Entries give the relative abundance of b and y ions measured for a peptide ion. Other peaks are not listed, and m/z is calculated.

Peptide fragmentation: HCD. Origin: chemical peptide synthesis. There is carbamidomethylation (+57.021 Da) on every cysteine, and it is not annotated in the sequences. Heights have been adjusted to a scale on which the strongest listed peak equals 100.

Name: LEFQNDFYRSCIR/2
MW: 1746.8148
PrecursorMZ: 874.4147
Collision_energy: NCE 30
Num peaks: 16
175.119 41 y1
243.134 32 b2
288.203 4 y2
390.202 4 b3
448.234 3 y3
501.253 100 y7++
518.261 4 b4
535.266 26 y4
558.766 9 y8++
679.817 3 y10++
747.331 13 b6
753.351 98 y11++
817.873 4 y12++
1001.499 23 y7
1213.564 25 b9
1573.710 13 b12

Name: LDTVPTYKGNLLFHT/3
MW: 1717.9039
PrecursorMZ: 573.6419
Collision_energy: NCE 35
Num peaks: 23
120.066 1 y1
129.066 1 y2++
229.118 100 b2
257.124 76 y2
330.166 63 b3
404.193 23 y3
429.234 1 b4
465.264 7 y8++
517.277 10 y4
546.795 8 y9++
597.319 10 y10++
630.361 4 y5
645.846 40 y11++
695.380 2 y12++
744.404 4 y6
800.430 1 b14++
801.425 29 y7
803.417 3 y14++
929.520 16 y8
1089.557 1 b10
1092.584 12 y9
1193.631 6 y10
1290.684 12 y11

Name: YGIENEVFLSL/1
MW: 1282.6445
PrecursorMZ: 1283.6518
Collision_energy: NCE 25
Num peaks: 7
463.219 17 b4
577.262 20 b5
706.304 43 b6
805.373 89 b7
952.441 96 b8
1065.525 100 b9
1152.557 52 b10

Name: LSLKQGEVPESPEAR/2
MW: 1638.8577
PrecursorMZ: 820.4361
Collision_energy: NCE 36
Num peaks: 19
175.119 13 y1
201.123 15 b2
246.156 23 y2
314.207 3 b3
393.193 2 y7++
442.302 4 b4
472.251 14 y4
559.283 34 y5
570.361 16 b5
663.836 9 y12++
688.326 4 y6
756.425 4 b7
785.379 100 y7
855.493 3 b8
884.447 39 y8
1013.490 14 y9
1070.511 85 y10
1198.570 56 y11
1326.665 11 y12